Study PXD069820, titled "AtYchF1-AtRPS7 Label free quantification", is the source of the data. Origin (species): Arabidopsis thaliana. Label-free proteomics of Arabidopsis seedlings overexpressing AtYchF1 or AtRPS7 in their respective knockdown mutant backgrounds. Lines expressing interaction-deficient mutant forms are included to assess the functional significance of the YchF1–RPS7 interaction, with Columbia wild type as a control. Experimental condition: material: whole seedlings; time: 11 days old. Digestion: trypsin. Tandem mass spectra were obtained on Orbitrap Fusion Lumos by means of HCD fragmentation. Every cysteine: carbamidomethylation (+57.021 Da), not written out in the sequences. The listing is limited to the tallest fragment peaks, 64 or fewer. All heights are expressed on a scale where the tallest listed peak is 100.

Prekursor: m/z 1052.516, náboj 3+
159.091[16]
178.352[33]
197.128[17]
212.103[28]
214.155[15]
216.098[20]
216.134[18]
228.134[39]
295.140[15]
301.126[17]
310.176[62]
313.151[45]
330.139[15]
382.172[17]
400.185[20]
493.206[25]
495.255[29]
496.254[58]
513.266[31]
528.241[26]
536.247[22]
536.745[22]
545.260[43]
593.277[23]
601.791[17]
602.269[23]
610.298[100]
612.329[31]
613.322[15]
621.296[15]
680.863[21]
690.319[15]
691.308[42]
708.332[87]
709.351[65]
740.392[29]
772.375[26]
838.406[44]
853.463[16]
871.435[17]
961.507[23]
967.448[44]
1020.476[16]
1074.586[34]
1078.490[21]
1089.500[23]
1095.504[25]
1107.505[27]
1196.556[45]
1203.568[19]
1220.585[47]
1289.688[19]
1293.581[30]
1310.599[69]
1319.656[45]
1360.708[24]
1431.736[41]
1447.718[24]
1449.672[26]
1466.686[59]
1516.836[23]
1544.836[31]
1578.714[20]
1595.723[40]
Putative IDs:
1) SKSNQYPNTSLVQIEGVNTQEEVNWYK [99%]
Modified residues: none | Calculated mass: 3154.5207 Da | Intensity explained: 71% | Bonds covered: 18 of 26 | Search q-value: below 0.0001 | Precursor neutral mass: 3154.526 Da
Assigned peaks: 310.176: y2; 496.254: y3; 610.298: y4; 838.406: y6; 967.448: y7; 1095.504: y8; 1196.556: y9; 1310.599: y10; 1466.686: y12; 1595.723: y13; 216.134: b2; 545.260: b5; 708.332: b6; 1020.476: b9; 1107.505: b10; 1220.585: b11; 1319.656: b12; 1447.718: b13; 593.277: y4-NH3; 1078.490: y8-NH3; 1293.581: y10-NH3; 1449.672: y12-NH3; 1578.714: y13-NH3; 400.185: b4-NH3; 528.241: b5-NH3; 690.319: b6-H2O; 691.308: b6-NH3; 1089.500: b10-H2O; 1203.568: b11-NH3; 601.791: b11-H2O++; 212.103: int(PN); 216.098: int(NT); 228.134: int(VQ); 295.140: int(PNT-H2O); 301.126: int(NW); 313.151: int(PNT); 330.139: int(SNQ); 493.206: int(SNQY); 513.266: int(PNTSL); 612.329: int(PNTSLV); 159.091: Imm-W